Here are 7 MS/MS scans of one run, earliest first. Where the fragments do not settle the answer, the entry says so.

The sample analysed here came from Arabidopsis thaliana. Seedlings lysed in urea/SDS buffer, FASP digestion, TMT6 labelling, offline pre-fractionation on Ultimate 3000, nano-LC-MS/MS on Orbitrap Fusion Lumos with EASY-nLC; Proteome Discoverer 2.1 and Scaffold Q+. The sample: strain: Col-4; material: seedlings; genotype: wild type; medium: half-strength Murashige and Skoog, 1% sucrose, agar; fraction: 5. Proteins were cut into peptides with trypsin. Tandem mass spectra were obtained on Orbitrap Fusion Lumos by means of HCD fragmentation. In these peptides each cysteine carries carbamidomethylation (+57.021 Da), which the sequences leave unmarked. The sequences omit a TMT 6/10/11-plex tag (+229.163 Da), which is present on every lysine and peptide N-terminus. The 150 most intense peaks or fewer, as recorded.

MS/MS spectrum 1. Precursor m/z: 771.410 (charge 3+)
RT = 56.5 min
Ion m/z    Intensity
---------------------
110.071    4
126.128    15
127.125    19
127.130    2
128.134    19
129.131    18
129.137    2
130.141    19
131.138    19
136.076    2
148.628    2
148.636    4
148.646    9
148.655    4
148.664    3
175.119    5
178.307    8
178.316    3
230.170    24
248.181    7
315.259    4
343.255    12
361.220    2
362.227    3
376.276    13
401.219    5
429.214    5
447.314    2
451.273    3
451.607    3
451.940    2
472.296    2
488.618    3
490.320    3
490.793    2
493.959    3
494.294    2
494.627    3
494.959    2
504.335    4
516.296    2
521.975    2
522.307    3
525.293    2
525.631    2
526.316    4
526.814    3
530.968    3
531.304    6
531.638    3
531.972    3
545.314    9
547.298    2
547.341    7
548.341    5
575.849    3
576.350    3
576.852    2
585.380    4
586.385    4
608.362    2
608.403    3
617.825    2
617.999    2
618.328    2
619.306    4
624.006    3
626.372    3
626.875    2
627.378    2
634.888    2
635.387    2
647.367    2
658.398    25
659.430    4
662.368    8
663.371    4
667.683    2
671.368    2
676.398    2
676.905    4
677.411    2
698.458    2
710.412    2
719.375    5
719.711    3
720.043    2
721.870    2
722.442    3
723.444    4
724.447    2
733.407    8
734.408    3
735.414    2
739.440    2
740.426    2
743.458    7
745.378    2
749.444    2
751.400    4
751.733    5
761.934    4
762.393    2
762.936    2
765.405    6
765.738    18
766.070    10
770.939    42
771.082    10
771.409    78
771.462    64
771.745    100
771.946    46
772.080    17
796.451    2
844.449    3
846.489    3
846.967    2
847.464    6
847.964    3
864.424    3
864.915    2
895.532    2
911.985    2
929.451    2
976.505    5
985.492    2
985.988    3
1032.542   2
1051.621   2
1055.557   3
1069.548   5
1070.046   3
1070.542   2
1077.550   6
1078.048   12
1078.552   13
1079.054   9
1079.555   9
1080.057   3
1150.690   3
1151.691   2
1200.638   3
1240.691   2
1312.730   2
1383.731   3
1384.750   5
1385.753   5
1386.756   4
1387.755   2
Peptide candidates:
1. LLEASVNNEKDEESVR + a sodium ion in place of a proton (+21.982 Da) (site open)	0.35
2. other	0.65
Precursor neutral mass: 2311.208 Da
What each peak is:
  771.745 parent³⁺ isotope
  771.409 parent³⁺
  230.170 intact tag
  128.134 reporter ion
  131.138 reporter ion
  127.125 reporter ion
  130.141 reporter ion
  765.738 parent-NH3³⁺
  129.131 reporter ion
  772.080 parent³⁺ 2nd isotope
  126.128 reporter ion
  343.255 b(1)
  766.070 parent-NH3³⁺ isotope
  743.458 b(5)
  847.464 b(11)²⁺
  765.405 parent-H2O³⁺
  1069.548 b(15)²⁺
  976.505 b(13)²⁺
  175.119 y(1)
  315.259 a(1)
  585.380 b(3)
  619.306 y(5)
  1070.046 b(15)²⁺ isotope
  847.964 b(11)²⁺ isotope
  985.988 y(15)²⁺ isotope
  864.424 y(13)²⁺
  1070.542 b(15)²⁺ 2nd isotope
  985.492 y(15)²⁺
  127.130 reporter ion
  361.220 y(3)
  129.137 reporter ion
  911.985 b(12)²⁺

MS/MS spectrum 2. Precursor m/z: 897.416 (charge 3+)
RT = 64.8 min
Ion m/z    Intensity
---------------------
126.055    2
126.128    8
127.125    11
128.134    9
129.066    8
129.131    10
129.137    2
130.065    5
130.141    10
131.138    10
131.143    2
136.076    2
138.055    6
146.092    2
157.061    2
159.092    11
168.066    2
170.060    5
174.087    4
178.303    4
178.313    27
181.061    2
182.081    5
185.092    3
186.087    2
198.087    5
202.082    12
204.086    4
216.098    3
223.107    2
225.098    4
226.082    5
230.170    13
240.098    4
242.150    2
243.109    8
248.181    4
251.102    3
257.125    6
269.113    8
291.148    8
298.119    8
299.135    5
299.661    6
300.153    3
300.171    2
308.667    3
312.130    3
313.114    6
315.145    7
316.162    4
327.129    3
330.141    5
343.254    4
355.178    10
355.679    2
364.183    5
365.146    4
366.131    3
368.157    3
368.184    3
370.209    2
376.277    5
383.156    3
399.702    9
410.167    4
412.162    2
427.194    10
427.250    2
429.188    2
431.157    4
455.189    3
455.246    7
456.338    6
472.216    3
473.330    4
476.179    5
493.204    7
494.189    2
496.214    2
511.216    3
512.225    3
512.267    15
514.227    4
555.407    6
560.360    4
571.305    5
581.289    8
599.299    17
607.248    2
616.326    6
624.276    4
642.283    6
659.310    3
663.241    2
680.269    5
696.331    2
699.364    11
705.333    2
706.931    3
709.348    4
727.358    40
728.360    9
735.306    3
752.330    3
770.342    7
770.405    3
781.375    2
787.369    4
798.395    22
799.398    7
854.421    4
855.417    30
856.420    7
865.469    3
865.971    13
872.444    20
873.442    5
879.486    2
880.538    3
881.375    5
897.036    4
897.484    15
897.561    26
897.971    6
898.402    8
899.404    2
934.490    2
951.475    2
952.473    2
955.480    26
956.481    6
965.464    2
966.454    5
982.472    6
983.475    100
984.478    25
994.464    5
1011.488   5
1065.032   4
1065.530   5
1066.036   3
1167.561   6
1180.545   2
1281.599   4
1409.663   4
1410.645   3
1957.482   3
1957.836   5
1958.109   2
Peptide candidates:
1. D[-18.0106]GAGSQAGQPSNQSQQQLWQNSY	0.85
2. other	0.15
Elemental formula: C110[13C]4H169N34[15N]O41
Backbone bonds with an ion: 14 of 22
Precursor neutral mass: 2689.226 Da
What each peak is:
  983.475 b(9)
  727.358 b(6)
  855.417 b(8)
  955.480 a(9)
  984.478 b(9) isotope
  798.395 b(7)
  599.299 b(5)
  512.267 b(4)
  230.170 intact tag
  202.082 internal SN
  127.125 reporter ion
  159.092 immonium W
  699.364 a(6)
  427.194 internal QPSN
  129.131 reporter ion
  131.138 reporter ion
  130.141 reporter ion
  128.134 reporter ion
  728.360 b(6) isotope
  129.066 internal GA
  581.289 b(5)-H2O
  269.113 y(2)
  243.109 internal NQ
  126.128 reporter ion
  455.246 b(3)
  856.420 b(8) isotope
  315.145 internal WQ
  493.204 y(4)-H2O
  799.398 b(7) isotope
  257.125 internal QQ
  956.481 a(9) isotope
  1167.561 b(11)
  642.283 internal PSNQSQ
  571.305 a(5)
  330.141 internal SNQ
  299.135 internal PSN
  182.081 y(1)
  198.087 internal SQ-H2O
  680.269 y(5)-NH3
  966.454 b(9)-NH3
  1409.663 b(13)
  709.348 b(6)-H2O
  365.146 y(3)-H2O
  514.227 internal PSNQS
  174.087 internal SN-CO
  1281.599 b(12)
  216.098 internal SQ
  770.405 a(7)
  383.156 y(3)
  472.216 internal QSQQ
  251.102 y(2)-H2O
  511.216 y(4)
  312.130 internal SNQ-H2O
  185.092 internal PS
  366.131 y(3)-NH3
  494.189 y(4)-NH3
  781.375 b(7)-NH3
  242.150 internal QL
  136.076 immonium Y
  300.171 internal LW
  129.137 reporter ion
  965.464 b(9)-H2O
  427.250 a(3)
  186.087 internal GQ
  370.209 internal QQL
  429.188 internal WQN
  131.143 reporter ion

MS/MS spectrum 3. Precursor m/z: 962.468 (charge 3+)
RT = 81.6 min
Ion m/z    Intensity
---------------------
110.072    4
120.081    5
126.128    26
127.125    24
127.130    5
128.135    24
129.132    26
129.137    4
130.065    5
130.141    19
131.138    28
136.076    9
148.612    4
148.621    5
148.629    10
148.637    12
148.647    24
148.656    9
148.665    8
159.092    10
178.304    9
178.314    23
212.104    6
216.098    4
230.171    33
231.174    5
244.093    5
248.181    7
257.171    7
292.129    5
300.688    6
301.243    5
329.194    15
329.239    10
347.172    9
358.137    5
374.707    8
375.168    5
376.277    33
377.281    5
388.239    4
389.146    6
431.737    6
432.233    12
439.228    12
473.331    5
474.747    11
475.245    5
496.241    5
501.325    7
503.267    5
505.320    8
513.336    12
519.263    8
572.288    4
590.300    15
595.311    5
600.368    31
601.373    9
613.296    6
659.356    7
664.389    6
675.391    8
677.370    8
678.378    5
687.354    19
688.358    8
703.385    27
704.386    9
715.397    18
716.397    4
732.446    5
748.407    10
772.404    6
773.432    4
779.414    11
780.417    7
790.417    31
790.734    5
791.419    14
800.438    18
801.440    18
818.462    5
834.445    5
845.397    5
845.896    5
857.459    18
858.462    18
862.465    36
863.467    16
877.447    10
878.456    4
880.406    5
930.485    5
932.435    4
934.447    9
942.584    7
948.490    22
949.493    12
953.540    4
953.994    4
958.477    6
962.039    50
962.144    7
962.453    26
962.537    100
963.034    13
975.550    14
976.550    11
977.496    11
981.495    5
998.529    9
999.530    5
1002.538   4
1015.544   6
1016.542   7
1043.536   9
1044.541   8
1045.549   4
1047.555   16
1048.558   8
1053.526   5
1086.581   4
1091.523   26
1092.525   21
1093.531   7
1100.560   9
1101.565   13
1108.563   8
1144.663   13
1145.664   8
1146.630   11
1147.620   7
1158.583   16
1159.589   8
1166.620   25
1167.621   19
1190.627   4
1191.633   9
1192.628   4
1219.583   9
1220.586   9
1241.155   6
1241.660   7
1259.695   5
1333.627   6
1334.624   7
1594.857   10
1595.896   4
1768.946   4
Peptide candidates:
1. GESSLSWDQNMDNSQIFDSHK picked at isotope +2	0.85
2. other	0.15
Elemental formula: C117[13C]8H189N31[15N]2O43S
Backbone bonds with an ion: 13 of 20
Precursor neutral mass: 2884.382 Da (M+2 peak)
What each peak is:
  862.465 y(5)
  376.277 y(1)
  230.171 intact tag
  790.417 b(6)
  600.368 y(3)
  131.138 reporter ion
  703.385 b(5)
  1091.523 b(8)
  126.128 reporter ion
  129.132 reporter ion
  128.135 reporter ion
  127.125 reporter ion
  1092.525 b(8) isotope
  130.141 reporter ion
  715.397 y(4)
  863.467 y(5) isotope
  590.300 b(4)
  975.550 y(6)
  791.419 b(6) isotope
  513.336 y(2)
  976.550 y(6) isotope
  159.092 immonium W
  601.373 y(3) isotope
  1220.586 b(9) isotope
  704.386 b(5) isotope
  1219.583 b(9)
  675.391 a(5)
  1334.624 b(10) isotope
  1093.531 b(8) 2nd isotope
  257.171 y(2)²⁺
  389.146 internal SWD
  1333.627 b(10)
  300.688 y(3)²⁺
  431.737 y(5)²⁺
  772.404 b(6)-H2O
  127.130 reporter ion
  120.081 immonium F
  358.137 internal DQN
  503.267 b(3)
  377.281 y(1) isotope
  231.174 intact tag isotope
  1086.581 y(7)-NH3
  129.137 reporter ion
  572.288 b(4)-H2O
  716.397 y(4) isotope
  388.239 a(2)
  110.072 immonium H

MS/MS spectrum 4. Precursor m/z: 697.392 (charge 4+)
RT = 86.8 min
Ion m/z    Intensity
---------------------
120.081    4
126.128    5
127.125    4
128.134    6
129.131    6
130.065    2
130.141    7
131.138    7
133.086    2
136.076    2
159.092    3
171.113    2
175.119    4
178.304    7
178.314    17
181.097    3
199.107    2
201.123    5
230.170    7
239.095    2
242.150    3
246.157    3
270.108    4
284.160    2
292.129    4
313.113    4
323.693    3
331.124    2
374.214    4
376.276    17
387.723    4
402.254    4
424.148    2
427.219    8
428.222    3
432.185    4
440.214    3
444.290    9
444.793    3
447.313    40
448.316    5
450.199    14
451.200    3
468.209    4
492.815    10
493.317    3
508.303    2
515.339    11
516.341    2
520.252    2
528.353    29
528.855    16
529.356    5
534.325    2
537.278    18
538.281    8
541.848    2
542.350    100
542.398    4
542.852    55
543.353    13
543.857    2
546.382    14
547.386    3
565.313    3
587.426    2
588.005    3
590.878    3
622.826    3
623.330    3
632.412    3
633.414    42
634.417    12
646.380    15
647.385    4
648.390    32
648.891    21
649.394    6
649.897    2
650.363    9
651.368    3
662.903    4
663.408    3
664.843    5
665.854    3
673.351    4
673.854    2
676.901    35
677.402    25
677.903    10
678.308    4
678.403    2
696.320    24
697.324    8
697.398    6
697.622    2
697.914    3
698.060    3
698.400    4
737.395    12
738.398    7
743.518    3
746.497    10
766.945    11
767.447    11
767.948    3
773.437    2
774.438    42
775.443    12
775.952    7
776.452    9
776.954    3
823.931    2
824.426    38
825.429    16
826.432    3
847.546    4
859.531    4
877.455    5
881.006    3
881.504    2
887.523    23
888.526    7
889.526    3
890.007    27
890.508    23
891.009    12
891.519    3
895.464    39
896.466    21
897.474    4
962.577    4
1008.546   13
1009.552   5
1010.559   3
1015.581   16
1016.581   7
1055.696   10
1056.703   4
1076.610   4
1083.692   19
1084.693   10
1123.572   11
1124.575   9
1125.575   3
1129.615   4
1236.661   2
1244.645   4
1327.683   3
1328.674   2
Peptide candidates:
1. KGVSGPVPN[+0.9840]GPTLDIASSLYQAR	0.90
Elemental formula: C118[13C]8H206N30[15N]2O38
Backbone bonds with an ion: 19 of 22
Precursor neutral mass: 2785.539 Da
What each peak is:
  542.350 b(7)²⁺
  542.852 b(7)²⁺ isotope
  895.464 y(8)
  824.426 y(7)
  676.901 b(10)²⁺
  648.390 b(9)²⁺
  890.007 b(14)²⁺
  677.402 b(10)²⁺ isotope
  890.508 b(14)²⁺ isotope
  896.466 y(8) isotope
  648.891 b(9)²⁺ isotope
  1083.692 b(7)
  537.278 y(4)
  825.429 y(7) isotope
  543.353 b(7)²⁺ 2nd isotope
  1008.546 y(9)
  891.009 b(14)²⁺ 2nd isotope
  737.395 y(6)
  1123.572 y(10)
  766.945 b(12)-H2O²⁺
  767.447 b(12)-H2O²⁺ isotope
  1055.696 a(7)
  1084.693 b(7) isotope
  677.903 b(10)²⁺ 2nd isotope
  492.815 b(6)²⁺
  444.290 b(5)²⁺
  1124.575 y(10) isotope
  650.363 y(5)
  538.281 y(4) isotope
  427.219 internal PTLD
  131.138 reporter ion
  230.170 intact tag
  738.398 y(6) isotope
  130.141 reporter ion
  128.134 reporter ion
  649.394 b(9)²⁺ 2nd isotope
  129.131 reporter ion
  1009.552 y(9) isotope
  126.128 reporter ion
  201.123 internal SL
  877.455 y(8)-H2O
  175.119 y(1)
  468.209 internal PN[+0.9840]GPT
  127.125 reporter ion
  1056.703 a(7) isotope
  897.474 y(8) 2nd isotope
  292.129 internal YQ
  270.108 internal PN[+0.9840]G
  374.214 y(3)
  444.793 b(5)²⁺ isotope
  1125.575 y(10) 2nd isotope
  246.157 y(2)
  651.368 y(5) isotope
  590.878 b(8)²⁺
  428.222 internal PTLD isotope
  767.948 b(12)-H2O²⁺ 2nd isotope
  181.097 internal PT-H2O
  1010.559 y(9) 2nd isotope
  743.518 b(3)
  891.519 b(14)²⁺ 3rd isotope
  881.006 b(14)-H2O²⁺
  493.317 b(6)²⁺ isotope
  826.432 y(7) 2nd isotope
  1236.661 y(11)
  881.504 b(14)-H2O²⁺ isotope
  649.897 b(9)²⁺ 3rd isotope
  543.857 b(7)²⁺ 3rd isotope
  171.113 internal PT-CO
  136.076 immonium Y
  678.403 b(10)²⁺ 3rd isotope
  587.426 b(1)
  199.107 internal PT
  520.252 y(4)-NH3

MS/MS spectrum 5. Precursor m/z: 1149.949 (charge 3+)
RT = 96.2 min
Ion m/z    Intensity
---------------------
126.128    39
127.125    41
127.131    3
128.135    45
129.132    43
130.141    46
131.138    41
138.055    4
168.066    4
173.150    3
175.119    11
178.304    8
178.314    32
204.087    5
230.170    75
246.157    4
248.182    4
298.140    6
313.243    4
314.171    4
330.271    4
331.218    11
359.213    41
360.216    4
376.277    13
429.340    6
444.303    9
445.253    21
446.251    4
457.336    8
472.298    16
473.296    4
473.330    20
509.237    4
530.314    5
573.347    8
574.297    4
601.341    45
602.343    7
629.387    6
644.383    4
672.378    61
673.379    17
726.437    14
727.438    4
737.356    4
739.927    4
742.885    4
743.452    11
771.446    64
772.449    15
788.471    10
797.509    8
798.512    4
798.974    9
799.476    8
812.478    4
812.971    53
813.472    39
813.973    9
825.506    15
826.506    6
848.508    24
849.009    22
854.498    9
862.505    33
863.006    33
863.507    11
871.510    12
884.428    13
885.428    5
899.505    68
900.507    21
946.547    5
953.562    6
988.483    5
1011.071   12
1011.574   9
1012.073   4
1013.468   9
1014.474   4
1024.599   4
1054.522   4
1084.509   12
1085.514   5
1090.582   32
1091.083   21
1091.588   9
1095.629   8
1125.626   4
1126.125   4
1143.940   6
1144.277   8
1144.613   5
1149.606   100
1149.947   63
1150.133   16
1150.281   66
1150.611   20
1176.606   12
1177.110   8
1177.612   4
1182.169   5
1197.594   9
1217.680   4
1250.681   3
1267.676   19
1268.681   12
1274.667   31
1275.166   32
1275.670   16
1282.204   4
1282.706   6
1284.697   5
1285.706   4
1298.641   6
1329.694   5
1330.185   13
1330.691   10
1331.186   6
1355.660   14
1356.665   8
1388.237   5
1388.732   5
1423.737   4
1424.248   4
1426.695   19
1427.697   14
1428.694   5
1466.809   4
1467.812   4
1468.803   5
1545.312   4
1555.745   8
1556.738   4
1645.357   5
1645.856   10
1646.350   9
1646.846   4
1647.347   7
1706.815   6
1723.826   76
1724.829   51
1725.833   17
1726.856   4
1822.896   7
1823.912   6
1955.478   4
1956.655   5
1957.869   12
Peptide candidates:
1. EIEAVQPVGDKVPAEAGTLAEFYEAQAR picked at isotope +1	0.99
Elemental formula: C148[13C]8H246N36[15N]2O49
Backbone bonds with an ion: 23 of 27
Precursor neutral mass: 3446.825 Da (M+1 peak)
What each peak is:
  1149.606 parent³⁺
  1723.826 y(16)
  230.170 intact tag
  899.505 b(6)
  1150.281 parent³⁺ 2nd isotope
  771.446 b(5)
  1149.947 parent³⁺ isotope
  672.378 b(4)
  812.971 b(11)²⁺
  1724.829 y(16) isotope
  130.141 reporter ion
  128.135 reporter ion
  601.341 b(3)
  129.132 reporter ion
  131.138 reporter ion
  359.213 b(1)
  127.125 reporter ion
  126.128 reporter ion
  813.472 b(11)²⁺ isotope
  862.505 b(12)²⁺
  863.006 b(12)²⁺ isotope
  1090.582 y(18)²⁺
  1275.166 y(22)²⁺ isotope
  1274.667 y(22)²⁺
  445.253 y(4)
  900.507 b(6) isotope
  1091.083 y(18)²⁺ isotope
  1150.611 parent³⁺ 3rd isotope
  1267.676 b(10)
  1426.695 y(13)
  1725.833 y(16) 2nd isotope
  673.379 b(4) isotope
  1275.670 y(22)²⁺ 2nd isotope
  472.298 b(2)
  772.449 b(5) isotope
  825.506 internal PVGDKV
  1427.697 y(13) isotope
  1355.660 y(12)
  726.437 internal PVGDK
  1330.185 y(23)-NH3²⁺
  884.428 y(7)
  1176.606 y(20)²⁺
  1011.071 b(15)²⁺
  1084.509 y(9)
  1268.681 b(10) isotope
  871.510 a(6)
  863.507 b(12)²⁺ 2nd isotope
  175.119 y(1)
  331.218 a(1)
  743.452 a(5)
  1330.691 y(23)-NH3²⁺ isotope
  1197.594 y(10)
  1091.588 y(18)²⁺ 2nd isotope
  1013.468 y(8)
  813.973 b(11)²⁺ 2nd isotope
  444.303 a(2)
  1011.574 b(15)²⁺ isotope
  1144.277 parent-NH3³⁺ isotope
  457.336 internal KV
  1356.665 y(12) isotope
  1555.745 y(14)
  1177.110 y(20)²⁺ isotope
  1095.629 b(8)
  573.347 a(3)
  1822.896 y(17)
  602.343 b(3) isotope
  429.340 internal KV-CO
  1331.186 y(23)-NH3²⁺ 2nd isotope
  629.387 internal VGDK
  1143.940 parent-NH3³⁺
  826.506 internal PVGDKV isotope
  1298.641 y(11)
  298.140 internal PAE
  1823.912 y(17) isotope
  1706.815 y(16)-NH3
  1282.706 b(21)²⁺ isotope
  1085.514 y(9) isotope
  885.428 y(7) isotope
  1329.694 y(23)-H2O²⁺
  1428.694 y(13) 2nd isotope
  530.314 internal GDK
  946.547 b(14)²⁺
  1144.613 parent-NH3³⁺ 2nd isotope
  1388.732 y(24)²⁺ isotope
  1182.169 b(19)²⁺
  1388.237 y(24)²⁺
  1217.680 b(20)²⁺
  737.356 y(6)
  1125.626 b(18)²⁺
  1556.738 y(14) isotope
  574.297 y(5)
  360.216 b(1) isotope
  727.438 internal PVGDK isotope
  1126.125 b(18)²⁺ isotope
  1177.612 y(20)²⁺ 2nd isotope
  644.383 a(4)
  1014.474 y(8) isotope
  246.157 y(2)
  473.296 internal DK
  1282.204 b(21)²⁺
  314.171 internal IEA
  1012.073 b(15)²⁺ 2nd isotope
  127.131 reporter ion

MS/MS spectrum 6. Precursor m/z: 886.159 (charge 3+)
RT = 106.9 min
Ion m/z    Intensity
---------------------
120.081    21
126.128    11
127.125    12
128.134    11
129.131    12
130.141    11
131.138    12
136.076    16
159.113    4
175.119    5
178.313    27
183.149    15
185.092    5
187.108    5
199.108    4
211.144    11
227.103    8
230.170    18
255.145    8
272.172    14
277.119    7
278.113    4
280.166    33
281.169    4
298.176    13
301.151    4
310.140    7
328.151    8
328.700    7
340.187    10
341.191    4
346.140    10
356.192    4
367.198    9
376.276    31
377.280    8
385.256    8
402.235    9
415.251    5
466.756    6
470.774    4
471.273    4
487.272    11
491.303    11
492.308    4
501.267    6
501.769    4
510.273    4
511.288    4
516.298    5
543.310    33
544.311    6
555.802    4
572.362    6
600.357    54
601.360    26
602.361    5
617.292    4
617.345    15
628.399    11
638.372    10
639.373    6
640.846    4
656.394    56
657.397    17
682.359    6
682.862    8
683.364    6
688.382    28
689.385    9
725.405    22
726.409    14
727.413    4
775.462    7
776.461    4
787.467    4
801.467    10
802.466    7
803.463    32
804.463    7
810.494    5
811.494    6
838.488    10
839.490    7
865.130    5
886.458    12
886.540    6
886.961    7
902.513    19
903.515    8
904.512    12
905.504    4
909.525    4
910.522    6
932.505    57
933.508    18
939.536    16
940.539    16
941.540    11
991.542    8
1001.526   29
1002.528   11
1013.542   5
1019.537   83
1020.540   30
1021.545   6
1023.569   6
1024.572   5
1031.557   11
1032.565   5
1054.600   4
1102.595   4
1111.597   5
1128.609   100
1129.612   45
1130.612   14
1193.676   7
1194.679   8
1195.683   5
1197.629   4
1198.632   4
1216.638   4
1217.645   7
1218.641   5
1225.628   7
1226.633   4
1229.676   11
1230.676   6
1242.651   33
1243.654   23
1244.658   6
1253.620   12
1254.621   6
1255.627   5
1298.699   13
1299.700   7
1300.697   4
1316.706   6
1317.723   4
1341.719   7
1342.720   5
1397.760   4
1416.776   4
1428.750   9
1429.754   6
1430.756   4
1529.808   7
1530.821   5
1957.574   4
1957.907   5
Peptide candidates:
1. GEAIPLEYNFVGLNAISFDK picked at isotope +1	0.99
Elemental formula: C118[13C]8H193N25[15N]2O35
Backbone bonds with an ion: 14 of 19
Precursor neutral mass: 2655.455 Da (M+1 peak)
What each peak is:
  600.357 b(4)
  376.276 y(1)
  601.360 b(4) isotope
  725.405 y(4)
  120.081 immonium F
  230.170 intact tag
  939.536 b(7)
  940.539 b(7) isotope
  136.076 immonium Y
  726.409 y(4) isotope
  127.125 reporter ion
  129.131 reporter ion
  131.138 reporter ion
  487.272 b(3)
  128.134 reporter ion
  941.540 b(7) 2nd isotope
  126.128 reporter ion
  130.141 reporter ion
  491.303 y(2)
  638.372 y(3)
  340.187 internal PLE
  838.488 y(5)
  1194.679 y(9) isotope
  377.280 y(1) isotope
  1217.645 b(9) isotope
  839.490 y(5) isotope
  1193.676 y(9)
  572.362 a(4)
  910.522 y(6) isotope
  639.373 y(3) isotope
  811.494 b(6) isotope
  1023.569 y(7)
  1218.641 b(9) 2nd isotope
  1195.683 y(9) 2nd isotope
  1024.572 y(7) isotope
  810.494 b(6)
  602.361 b(4) 2nd isotope
  727.413 y(4) 2nd isotope
  617.292 internal PLEYN
  1102.595 b(8)
  1216.638 b(9)
  909.525 y(6)
  356.192 internal GLNA
  492.308 y(2) isotope
  341.191 internal PLE isotope

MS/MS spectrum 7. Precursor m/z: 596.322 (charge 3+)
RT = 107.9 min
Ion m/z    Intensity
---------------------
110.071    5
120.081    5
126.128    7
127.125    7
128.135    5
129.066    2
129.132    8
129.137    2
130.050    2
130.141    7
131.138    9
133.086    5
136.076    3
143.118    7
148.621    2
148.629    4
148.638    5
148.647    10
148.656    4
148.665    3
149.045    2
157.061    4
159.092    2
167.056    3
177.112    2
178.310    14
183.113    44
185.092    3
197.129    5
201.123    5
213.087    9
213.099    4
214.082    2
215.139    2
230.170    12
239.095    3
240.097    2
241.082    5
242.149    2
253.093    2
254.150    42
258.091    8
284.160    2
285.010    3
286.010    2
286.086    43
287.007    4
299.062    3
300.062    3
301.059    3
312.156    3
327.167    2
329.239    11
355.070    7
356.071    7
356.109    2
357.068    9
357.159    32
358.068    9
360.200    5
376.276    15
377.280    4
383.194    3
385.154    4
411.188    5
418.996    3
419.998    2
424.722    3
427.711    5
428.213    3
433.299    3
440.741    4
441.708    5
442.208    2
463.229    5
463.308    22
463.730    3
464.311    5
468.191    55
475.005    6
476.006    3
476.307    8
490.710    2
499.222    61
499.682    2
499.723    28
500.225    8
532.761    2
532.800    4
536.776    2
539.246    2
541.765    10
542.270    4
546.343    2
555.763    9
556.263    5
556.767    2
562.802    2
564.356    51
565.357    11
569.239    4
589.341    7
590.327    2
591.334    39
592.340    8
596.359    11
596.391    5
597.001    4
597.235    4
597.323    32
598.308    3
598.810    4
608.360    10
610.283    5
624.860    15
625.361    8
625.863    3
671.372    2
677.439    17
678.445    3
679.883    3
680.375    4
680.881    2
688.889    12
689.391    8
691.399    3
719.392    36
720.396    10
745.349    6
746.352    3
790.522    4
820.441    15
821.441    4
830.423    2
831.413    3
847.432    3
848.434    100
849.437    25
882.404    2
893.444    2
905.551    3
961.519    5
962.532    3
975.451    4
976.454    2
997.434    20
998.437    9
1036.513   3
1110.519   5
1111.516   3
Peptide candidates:
1. EATEALDLLSTK and a calcium ion in place of two protons (+37.947 Da), position not fixed by the fragments	0.85
2. other	0.15
Precursor neutral mass: 1785.944 Da
What each peak is:
  468.191 b(2)
  564.356 y(3)
  997.434 b(7)
  677.439 y(4)
  376.276 y(1)
  230.170 intact tag
  565.357 y(3) isotope
  131.138 reporter ion
  998.437 b(7) isotope
  129.132 reporter ion
  130.141 reporter ion
  126.128 reporter ion
  127.125 reporter ion
  1110.519 b(8)
  128.135 reporter ion
  569.239 b(3)
  790.522 y(5)
  377.280 y(1) isotope
  905.551 y(6)
  1111.516 b(8) isotope
  678.445 y(4) isotope
  882.404 b(6)
  546.343 y(3)-H2O
  129.137 reporter ion